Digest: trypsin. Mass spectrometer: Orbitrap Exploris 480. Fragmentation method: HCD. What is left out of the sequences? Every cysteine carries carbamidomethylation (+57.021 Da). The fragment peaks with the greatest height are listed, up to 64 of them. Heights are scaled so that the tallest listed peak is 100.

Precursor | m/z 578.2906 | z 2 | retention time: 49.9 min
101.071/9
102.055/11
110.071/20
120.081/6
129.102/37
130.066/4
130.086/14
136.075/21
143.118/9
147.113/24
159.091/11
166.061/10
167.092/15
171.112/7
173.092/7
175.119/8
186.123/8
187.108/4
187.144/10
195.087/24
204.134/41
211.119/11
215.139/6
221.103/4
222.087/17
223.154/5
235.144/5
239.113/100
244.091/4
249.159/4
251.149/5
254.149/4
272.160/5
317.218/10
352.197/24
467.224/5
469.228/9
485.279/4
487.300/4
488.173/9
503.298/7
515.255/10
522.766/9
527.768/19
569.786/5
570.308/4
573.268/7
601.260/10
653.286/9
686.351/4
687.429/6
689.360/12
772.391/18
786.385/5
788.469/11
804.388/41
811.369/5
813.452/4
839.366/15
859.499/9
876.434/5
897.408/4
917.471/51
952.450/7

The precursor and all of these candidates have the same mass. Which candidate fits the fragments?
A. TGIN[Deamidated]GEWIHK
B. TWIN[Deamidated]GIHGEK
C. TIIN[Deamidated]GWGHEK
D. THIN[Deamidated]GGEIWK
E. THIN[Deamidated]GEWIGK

Option E. The number of matched b and y ions is 3 for A, 4 for B, 4 for C, 8 for D and 14 for E.

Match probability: 99%
Labelled peaks:
| m/z | ion |
|---|---|
| 102.06 | immonium E |
| 110.07 | immonium H |
| 129.10 | y1-H2O |
| 130.09 | y1-NH3 |
| 143.12 | internal IG-CO |
| 147.11 | y1 |
| 159.09 | immonium W |
| 171.11 | internal IG |
| 186.12 | y2-H2O |
| 187.11 | y2-NH3 |
| 204.13 | y2 |
| 211.12 | a2 |
| 221.10 | b2-H2O |
| 223.15 | internal HI-CO |
| 239.11 | b2 |
| 251.15 | internal HI |
| 317.22 | y3 |
| 352.20 | b3 |
| 467.22 | b4 |
| 488.17 | internal N[Deamidated]GEW |
| 503.30 | y4 |
| 527.77 | y9++ |
| 653.29 | b6 |
| 689.36 | y6 |
| 804.39 | y7 |
| 811.37 | a7 |
| 839.37 | b7 |
| 917.47 | y8 |
| 952.45 | b8 |